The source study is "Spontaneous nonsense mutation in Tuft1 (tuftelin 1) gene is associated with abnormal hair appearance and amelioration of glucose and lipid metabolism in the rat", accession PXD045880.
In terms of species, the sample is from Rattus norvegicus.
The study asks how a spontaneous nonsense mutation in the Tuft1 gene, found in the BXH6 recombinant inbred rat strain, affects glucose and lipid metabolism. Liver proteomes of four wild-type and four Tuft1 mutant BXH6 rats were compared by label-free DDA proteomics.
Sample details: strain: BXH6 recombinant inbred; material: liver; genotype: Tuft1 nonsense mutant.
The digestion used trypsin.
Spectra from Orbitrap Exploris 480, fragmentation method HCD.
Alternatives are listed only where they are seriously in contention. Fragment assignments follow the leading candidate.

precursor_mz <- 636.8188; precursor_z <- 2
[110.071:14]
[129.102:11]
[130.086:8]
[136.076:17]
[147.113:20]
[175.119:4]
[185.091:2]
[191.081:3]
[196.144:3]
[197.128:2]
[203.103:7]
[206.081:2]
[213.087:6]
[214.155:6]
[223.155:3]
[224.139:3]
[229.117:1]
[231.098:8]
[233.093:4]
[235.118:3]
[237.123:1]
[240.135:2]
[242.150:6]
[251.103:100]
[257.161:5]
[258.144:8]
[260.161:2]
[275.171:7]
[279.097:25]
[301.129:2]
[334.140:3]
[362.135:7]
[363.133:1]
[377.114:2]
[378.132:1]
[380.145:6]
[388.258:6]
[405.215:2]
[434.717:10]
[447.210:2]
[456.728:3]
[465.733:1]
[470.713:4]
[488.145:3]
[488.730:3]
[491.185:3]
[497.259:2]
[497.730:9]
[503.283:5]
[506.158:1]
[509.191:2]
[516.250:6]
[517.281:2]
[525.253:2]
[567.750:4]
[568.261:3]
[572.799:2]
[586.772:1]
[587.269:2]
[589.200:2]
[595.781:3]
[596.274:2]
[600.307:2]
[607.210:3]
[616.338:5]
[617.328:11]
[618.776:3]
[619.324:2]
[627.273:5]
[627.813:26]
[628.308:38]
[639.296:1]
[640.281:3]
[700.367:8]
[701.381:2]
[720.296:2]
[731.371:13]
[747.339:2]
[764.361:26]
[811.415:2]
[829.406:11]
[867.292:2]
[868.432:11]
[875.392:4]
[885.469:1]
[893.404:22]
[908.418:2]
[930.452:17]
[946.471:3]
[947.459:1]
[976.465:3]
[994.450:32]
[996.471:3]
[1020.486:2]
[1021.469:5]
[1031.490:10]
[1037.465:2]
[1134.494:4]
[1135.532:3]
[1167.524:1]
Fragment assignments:
175.119	y1 +R
517.281	y4 +ENV
616.338	y5 +V
731.371	y6 +D
868.432	y7 +H
434.717	y7++
1031.490	y8 +Y
516.250	y8++
572.799	y9++ +L
242.150	b2 +QL
405.215	b3 +Y
257.161	y2-NH3
224.139	b2-H2O
525.253	b4-NH3
639.296	b5-H2O
640.281	b5-NH3
214.155	a2
627.813	precursor-H2O++
628.308	precursor-NH3++
110.071	imm. H
136.076	imm. Y
Interpretation: QLYHDVENVR
Match confidence: 0.99
PTMs: none
Calculated mass: 1271.6258 Da
Error: -2.2 ppm
Matched intensity: 27%
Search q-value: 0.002
Protein's organism: Rattus norvegicus
Probable second peptide in the scan: DYTEM[Oxidation]NDLQK (2+, m/z 636.78): y1 147.113, y2 275.171, b2 279.097, b3 380.145, y3 388.258, y4 503.283, b4 509.191, y5 617.328, y6 764.361, y7 893.404, y8 994.450